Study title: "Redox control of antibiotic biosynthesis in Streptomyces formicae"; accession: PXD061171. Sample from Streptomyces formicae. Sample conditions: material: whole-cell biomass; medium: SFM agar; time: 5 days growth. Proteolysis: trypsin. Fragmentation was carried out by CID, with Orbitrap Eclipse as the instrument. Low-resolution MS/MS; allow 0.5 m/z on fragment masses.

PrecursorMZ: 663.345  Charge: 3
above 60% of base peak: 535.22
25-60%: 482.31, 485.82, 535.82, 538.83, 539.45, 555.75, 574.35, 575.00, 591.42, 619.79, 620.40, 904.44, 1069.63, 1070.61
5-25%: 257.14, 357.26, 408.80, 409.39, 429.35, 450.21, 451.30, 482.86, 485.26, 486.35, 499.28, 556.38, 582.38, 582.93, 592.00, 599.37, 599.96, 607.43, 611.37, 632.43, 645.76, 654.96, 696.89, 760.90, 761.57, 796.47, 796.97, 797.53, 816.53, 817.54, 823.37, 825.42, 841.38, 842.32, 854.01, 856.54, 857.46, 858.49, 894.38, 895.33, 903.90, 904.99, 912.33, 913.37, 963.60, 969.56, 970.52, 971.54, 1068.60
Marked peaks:
- 450.21: y(5)-H2O
- 574.35: b(8)^2+
- 632.43: b(3)
- 760.90: b(11)^2+
- 796.47: b(12)^2+
- 816.53: b(5)
- 841.38: y(8)
- 842.32: y(8) iso1
- 904.44: b(15)^2+
- 912.33: y(9)
- 913.37: y(9) iso1
- 963.60: b(6)
Proposed sequence: (+304.21)-DIVLAFLADEEAGGTY (highly likely, 90%)
PTMs: a TMTpro tag on the N-terminus
Intensity explained: 15%
Cleavages seen: 8 of 15
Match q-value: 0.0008
Protein match: Acetylornithine deacetylase/Succinyl-diaminopimelate desuccinylase-related deacylase (KY5_1509c, A0A291Q4V6)
Protein's organism: Streptomyces formicae
Observed mass: 1987.013 Da
Residues the ladder does not order: D1-V3, L4-A5, D9-E11, G13-T15